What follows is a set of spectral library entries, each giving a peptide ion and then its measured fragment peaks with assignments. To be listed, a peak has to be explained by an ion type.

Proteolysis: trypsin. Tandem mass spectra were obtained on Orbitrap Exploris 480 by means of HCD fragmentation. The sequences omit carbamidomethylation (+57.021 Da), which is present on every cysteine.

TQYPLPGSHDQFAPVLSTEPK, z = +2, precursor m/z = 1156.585
	(129.102, 6%) y1-H2O+
	(226.155, 11%) y2-H2O+
	(230.113, 52%) b2+
	(244.166, 82%) y2+
	(355.197, 11%) y3-H2O+
	(374.208, 13%) int. YPL
	(393.177, 31%) b3+
	(474.261, 8%) y4+
	(490.230, 12%) b4+
	(561.288, 22%) y5+
	(575.321, 7%) a5+
	(603.313, 16%) b5+
	(674.373, 14%) y6+
	(855.430, 100%) y16++
	(870.494, 37%) y8+
	(941.532, 12%) y9+
	(960.498, 92%) y18++
	(1042.036, 39%) y19++
	(1042.529, 57%) y19++ 13C
	(1088.602, 7%) y10+
	(1096.505, 6%) b10+
	(1147.583, 14%) precursor-H2O++
	(1148.079, 25%) precursor-NH3++
	(1216.667, 11%) y11+
	(1331.684, 12%) y12+
	(1371.634, 8%) b12+
	(1442.671, 25%) b13+
	(1468.737, 12%) y13+
	(1638.806, 8%) b15+
	(1709.865, 52%) y16+
	(1919.994, 12%) y18+
	(2069.001, 13%) b19+
Estimated confidence: 99%

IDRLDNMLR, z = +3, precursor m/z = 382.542
	(104.053, 9%) imm(M)
	(175.119, 16%) y1+
	(288.203, 14%) y2+
	(357.221, 3%) a3+
	(385.215, 4%) b3+
	(419.244, 7%) y3+
	(450.741, 5%) y7-NH3++
	(459.254, 19%) y7++
	(500.247, 10%) int. DRLD
	(507.762, 3%) y8-H2O++
	(508.254, 27%) y8-NH3++
	(516.767, 100%) y8++
	(533.287, 8%) y4+
	(613.333, 6%) b5+
	(727.373, 8%) b6+
	(761.397, 3%) y6+
	(858.413, 3%) b7+
Estimated confidence: 99%

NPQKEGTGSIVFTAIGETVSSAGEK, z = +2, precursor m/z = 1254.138
	(333.177, 7%) y3+
	(340.161, 12%) b3+
	(404.213, 8%) y4+
	(468.256, 11%) b4+
	(491.247, 8%) y5+
	(578.279, 20%) y6+
	(597.300, 19%) b5+
	(755.364, 9%) b7+
	(778.396, 13%) y8+
	(899.428, 7%) b9+
	(907.428, 8%) y9+
	(964.461, 41%) y10+
	(1012.506, 17%) b10+
	(1077.544, 16%) y11+
	(1084.557, 16%) y22++
	(1111.575, 19%) b11+
	(1140.074, 12%) y23-NH3++
	(1148.586, 38%) y12+
	(1197.115, 36%) y24++
	(1245.135, 55%) precursor-H2O++
	(1245.633, 100%) precursor-NH3++
	(1249.616, 17%) y13+
	(1258.651, 8%) b12+
	(1359.694, 7%) b13+
	(1396.701, 29%) y14+
	(1430.741, 10%) b14+
	(1495.768, 26%) y15+
	(1543.812, 17%) b15+
	(1608.847, 8%) y16+
	(1695.871, 8%) y17+
	(1752.907, 14%) y18+
	(1910.964, 18%) y20+
	(2040.019, 15%) y21+
Estimated confidence: 99%

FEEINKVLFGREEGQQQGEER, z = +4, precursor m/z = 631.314
	(101.071, 24%) imm(Q)
	(102.055, 17%) imm(E)
	(120.081, 100%) imm(F)
	(175.119, 9%) y1+
	(243.146, 8%) int. NK
	(249.124, 44%) a2+
	(277.119, 29%) b2+
	(304.162, 14%) y2+
	(406.161, 11%) b3+
	(490.227, 44%) y4+
	(618.286, 22%) y5+
	(701.823, 11%) y12++
	(743.377, 13%) b6-H2O+
	(746.346, 9%) y6+
	(749.379, 27%) y19+++
	(761.383, 6%) b6+
	(766.845, 13%) y13-NH3++
	(775.356, 39%) y13++
	(792.398, 18%) y20+++
	(823.387, 16%) y14-NH3++
	(824.919, 6%) b14++
	(831.897, 43%) y14++
	(860.456, 10%) b7+
	(881.432, 19%) y15++
	(888.952, 17%) b15++
	(945.480, 7%) y16++
	(952.981, 7%) b16++
	(1002.500, 6%) y17++
Estimated confidence: 99%

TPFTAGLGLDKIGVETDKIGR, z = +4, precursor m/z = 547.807
	(102.055, 32%) imm(E)
	(120.081, 100%) imm(F)
	(171.113, 34%) a2+
	(175.119, 15%) y1+
	(199.108, 18%) b2+
	(487.768, 16%) y9++
	(522.544, 52%) y20++++
	(522.794, 67%) y20++++ 13C
	(543.304, 12%) precursor-H2O++++
	(543.554, 12%) precursor-NH3++++
	(544.312, 15%) y10++
	(557.654, 17%) y16+++
	(581.334, 24%) y17+++
	(615.015, 32%) y18+++
	(664.029, 23%) y19+++
	(665.878, 15%) y12++
	(750.923, 32%) y14++
	(818.443, 11%) y7+
	(835.974, 25%) y16++
	(871.498, 17%) y17++
	(974.533, 15%) y9+
Estimated confidence: 99%